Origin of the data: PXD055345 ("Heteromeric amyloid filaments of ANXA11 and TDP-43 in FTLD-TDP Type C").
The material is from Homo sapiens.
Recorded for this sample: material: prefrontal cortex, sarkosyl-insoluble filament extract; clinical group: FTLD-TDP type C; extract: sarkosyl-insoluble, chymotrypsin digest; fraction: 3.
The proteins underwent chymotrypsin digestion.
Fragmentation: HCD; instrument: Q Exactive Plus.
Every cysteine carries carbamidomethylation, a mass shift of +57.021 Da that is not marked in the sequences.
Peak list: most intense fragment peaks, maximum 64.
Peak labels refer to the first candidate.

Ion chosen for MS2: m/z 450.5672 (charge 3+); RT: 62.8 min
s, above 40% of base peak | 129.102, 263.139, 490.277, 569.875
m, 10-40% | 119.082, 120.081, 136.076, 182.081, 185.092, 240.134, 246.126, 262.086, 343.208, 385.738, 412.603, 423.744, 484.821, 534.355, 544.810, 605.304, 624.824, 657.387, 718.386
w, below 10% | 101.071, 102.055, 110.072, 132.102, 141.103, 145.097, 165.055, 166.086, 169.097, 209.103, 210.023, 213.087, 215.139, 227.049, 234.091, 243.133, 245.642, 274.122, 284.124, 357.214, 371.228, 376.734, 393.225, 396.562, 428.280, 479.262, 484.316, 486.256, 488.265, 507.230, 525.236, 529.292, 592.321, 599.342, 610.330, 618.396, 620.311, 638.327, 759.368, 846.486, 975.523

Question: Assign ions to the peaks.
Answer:
| m/z | ion |
|---|---|
| 166.086 | y1 +F |
| 393.225 | y3 +AR |
| 490.277 | y4 +P |
| 245.642 | y4^2 |
| 605.304 | y5 +D |
| 718.386 | y6 +I |
| 846.486 | y7 +K |
| 423.744 | y7^2 |
| 975.523 | y8 +E |
| 488.265 | y8^2 |
| 544.810 | y9^2 +I |
| 624.824 | y10^2 +C |
| 262.086 | b2 +TC |
| 479.262 | y8-18^2 |
| 234.091 | a2 |
| 284.124 | internal DPA |
| 357.214 | internal KID |
| 371.228 | internal IEK |
| 484.316 | internal IEKI |
| 486.256 | internal EKID |
| 102.055 | E immonium |
| 120.081 | F immonium |

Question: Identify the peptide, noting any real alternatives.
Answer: TCIEKIDPARF
Chance of being right: 99%

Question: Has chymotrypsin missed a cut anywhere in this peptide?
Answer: No, none.

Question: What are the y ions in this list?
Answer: y1, y3, y4, y5, y6, y7, y8, y9 and y10.

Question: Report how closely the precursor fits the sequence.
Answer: Error in ppm: -0.9 (calculated m/z 450.5676).

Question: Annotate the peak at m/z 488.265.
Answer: That peak, m/z 488.265, is y8^2: the last 8 residues (EKIDPARF), charge 2+.